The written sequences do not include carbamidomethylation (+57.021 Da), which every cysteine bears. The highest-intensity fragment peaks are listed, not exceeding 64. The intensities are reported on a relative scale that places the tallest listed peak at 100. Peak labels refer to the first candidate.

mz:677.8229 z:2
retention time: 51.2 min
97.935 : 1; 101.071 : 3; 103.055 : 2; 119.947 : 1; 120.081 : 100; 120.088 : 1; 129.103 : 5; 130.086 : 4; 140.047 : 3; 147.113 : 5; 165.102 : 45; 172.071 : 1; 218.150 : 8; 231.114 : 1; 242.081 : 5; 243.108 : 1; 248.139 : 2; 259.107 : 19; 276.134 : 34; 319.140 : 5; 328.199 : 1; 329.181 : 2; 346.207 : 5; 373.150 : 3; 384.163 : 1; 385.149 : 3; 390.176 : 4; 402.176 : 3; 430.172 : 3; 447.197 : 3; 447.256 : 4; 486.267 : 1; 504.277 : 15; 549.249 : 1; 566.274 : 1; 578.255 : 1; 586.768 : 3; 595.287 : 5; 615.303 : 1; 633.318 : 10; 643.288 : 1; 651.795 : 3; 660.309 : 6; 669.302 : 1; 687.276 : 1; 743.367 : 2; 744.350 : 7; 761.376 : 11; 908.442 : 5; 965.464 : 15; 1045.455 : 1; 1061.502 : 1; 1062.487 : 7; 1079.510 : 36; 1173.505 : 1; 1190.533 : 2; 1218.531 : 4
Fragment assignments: 147.113 (y1), 218.150 (y2), 346.207 (y3), 447.256 (y4), 504.277 (y5), 633.318 (y6), 761.376 (y7), 908.442 (y8), 965.464 (y9), 1079.510 (y10), 276.134 (b2), 390.176 (b3), 447.197 (b4), 129.103 (y1-H2O), 130.086 (y1-NH3), 328.199 (y3-H2O), 329.181 (y3-NH3), 486.267 (y5-H2O), 615.303 (y6-H2O), 743.367 (y7-H2O), 744.350 (y7-NH3), 1061.502 (y10-H2O), 1062.487 (y10-NH3), 595.287 (y11-H2O 2+), 259.107 (b2-NH3), 373.150 (b3-NH3), 430.172 (b4-NH3), 248.139 (a2), 669.302 (prec-NH3 2+), 172.071 (internal NG), 243.108 (internal QN), 319.140 (internal NGF), 101.071 (Imm-Q), 120.081 (Imm-F)
Leading candidate: FQNGFQEGTQAK, almost certain
Modified residues: none | Chemical formula: C59H87N17O20 | Calculated mass: 1353.6313 Da | Precursor mass error: -0.1 ppm | Explained intensity: 78% | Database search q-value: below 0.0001 | Protein match: Ribosomal protein L37 (NEMVEDRAFT_v1g244518, A7SDI8)

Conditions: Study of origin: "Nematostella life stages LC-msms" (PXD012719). The biological material was derived from Nematostella vectensis. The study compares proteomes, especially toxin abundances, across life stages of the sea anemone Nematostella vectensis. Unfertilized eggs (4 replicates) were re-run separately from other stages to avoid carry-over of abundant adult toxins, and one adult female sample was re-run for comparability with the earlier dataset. Cleavage enzyme: trypsin. Instrument and fragmentation method: Q Exactive, HCD.